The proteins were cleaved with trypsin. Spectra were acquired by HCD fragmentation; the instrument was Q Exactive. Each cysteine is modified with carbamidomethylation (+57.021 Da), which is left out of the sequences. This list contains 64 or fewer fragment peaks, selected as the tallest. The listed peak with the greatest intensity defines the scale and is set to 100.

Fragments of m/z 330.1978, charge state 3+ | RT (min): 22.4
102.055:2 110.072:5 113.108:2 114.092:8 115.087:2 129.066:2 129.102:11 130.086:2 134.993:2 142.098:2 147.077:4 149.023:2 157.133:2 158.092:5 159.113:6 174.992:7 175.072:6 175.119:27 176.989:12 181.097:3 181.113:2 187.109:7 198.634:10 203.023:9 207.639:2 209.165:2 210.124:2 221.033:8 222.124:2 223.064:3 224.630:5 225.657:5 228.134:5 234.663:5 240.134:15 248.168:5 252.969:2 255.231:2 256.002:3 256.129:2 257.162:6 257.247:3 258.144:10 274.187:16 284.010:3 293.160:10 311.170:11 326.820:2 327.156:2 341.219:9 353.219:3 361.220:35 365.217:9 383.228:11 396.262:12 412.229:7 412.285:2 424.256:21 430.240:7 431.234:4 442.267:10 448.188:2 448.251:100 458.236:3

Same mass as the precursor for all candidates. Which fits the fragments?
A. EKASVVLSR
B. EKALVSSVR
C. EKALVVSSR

B (EKALVSSVR).

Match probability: 99%
Assigned peaks: 102.055 is a1, 147.077 is SS-CO internal, 158.092 is y1-NH3, 159.113 is VS-CO internal, 175.072 is SS internal, 175.119 is y1, 181.113 is y3++, 187.109 is VS internal, 224.630 is y4++, 240.134 is b2-H2O, 257.162 is y2-NH3, 258.144 is b2, 274.187 is y2, 311.170 is b3-H2O, 361.220 is y3, 424.256 is b4-H2O, 430.240 is y4-H2O, 442.267 is b4, 448.251 is y4